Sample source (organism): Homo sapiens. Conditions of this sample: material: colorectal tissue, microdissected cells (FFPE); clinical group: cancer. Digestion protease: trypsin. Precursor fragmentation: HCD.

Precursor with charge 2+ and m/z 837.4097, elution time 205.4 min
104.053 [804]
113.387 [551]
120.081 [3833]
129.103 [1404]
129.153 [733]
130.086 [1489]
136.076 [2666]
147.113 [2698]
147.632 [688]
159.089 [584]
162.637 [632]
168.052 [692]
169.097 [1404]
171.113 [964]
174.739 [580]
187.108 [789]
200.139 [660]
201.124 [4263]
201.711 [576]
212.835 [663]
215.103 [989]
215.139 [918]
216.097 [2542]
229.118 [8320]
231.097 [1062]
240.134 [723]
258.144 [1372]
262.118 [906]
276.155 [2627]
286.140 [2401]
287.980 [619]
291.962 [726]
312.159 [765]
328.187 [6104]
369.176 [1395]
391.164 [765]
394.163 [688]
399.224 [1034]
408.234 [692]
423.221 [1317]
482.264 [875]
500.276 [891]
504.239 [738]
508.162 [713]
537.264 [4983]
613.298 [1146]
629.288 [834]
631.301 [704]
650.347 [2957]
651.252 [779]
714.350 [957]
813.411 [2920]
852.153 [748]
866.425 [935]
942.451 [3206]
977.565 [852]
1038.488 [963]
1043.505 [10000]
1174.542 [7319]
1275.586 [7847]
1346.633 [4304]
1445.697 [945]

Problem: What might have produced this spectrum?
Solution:
1. LDVATMTEYLNFEK, 99%

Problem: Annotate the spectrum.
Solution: 104.053 (immonium M) | 120.081 (immonium F) | 129.103 (y1-H2O) | 130.086 (y1-NH3) | 136.076 (immonium Y) | 147.113 (y1) | 171.113 (internal-VA) | 187.108 (internal-DV-CO) | 201.124 (a2) | 215.103 (internal-DV) | 229.118 (b2) | 231.097 (internal-TE) | 258.144 (y2-H2O) | 262.118 (internal-NF) | 276.155 (y2) | 286.140 (internal-DVA) | 328.187 (b3) | 394.163 (internal-TEY) | 399.224 (b4) | 423.221 (y3) | 482.264 (b5-H2O) | 500.276 (b5) | 537.264 (y4) | 613.298 (b6-H2O) | 629.288 (y10-H2O 2+) | 631.301 (b6) | 650.347 (y5) | 714.350 (b7-H2O) | 813.411 (y6) | 942.451 (y7) | 1043.505 (y8) | 1174.542 (y9) | 1275.586 (y10) | 1346.633 (y11) | 1445.697 (y12)

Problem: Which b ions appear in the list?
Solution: b2, b3, b4, b5 and b6.

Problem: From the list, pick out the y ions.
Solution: y1, y2, y3, y4, y5, y6, y7, y8, y9, y10, y11 and y12.